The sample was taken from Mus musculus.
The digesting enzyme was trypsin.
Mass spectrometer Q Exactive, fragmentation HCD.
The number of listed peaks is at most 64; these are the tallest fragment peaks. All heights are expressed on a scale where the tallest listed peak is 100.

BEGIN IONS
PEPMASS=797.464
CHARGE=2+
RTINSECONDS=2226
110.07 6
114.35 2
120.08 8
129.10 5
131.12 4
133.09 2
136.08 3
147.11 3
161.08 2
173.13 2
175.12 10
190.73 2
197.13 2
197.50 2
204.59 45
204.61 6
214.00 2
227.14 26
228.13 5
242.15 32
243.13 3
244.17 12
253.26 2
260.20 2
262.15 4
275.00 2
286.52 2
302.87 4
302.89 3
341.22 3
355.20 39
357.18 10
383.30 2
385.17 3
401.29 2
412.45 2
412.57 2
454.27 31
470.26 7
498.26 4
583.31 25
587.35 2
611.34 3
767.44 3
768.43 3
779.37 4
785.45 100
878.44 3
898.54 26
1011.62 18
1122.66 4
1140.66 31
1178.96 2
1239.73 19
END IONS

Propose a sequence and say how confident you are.
(+42.01)-ALQVELIPTGEIIR (prob. 99%)

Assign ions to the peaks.
175.12 = y1 | 227.14 = b2 | 228.13 = int. QV | 242.15 = int. LQ | 243.13 = int. EL | 341.22 = int. LQV | 355.20 = b3 | 357.18 = int. QVE | 385.17 = int. PTGE | 401.29 = y3 | 454.27 = b4 | 470.26 = int. LQVE | 498.26 = int. PTGEI | 583.31 = b5 | 587.35 = y5 | 611.34 = int. PTGEII | 767.44 = y7-H2O | 768.43 = y7-NH3 | 785.45 = y7 | 898.54 = y8 | 1011.62 = y9 | 1122.66 = y10-H2O | 1140.66 = y10 | 1239.73 = y11

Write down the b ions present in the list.
b2, b3, b4 and b5.

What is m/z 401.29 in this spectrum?
The ion y3 gives the peak at m/z 401.29; it corresponds to the last 3 residues (IIR), charge 1+.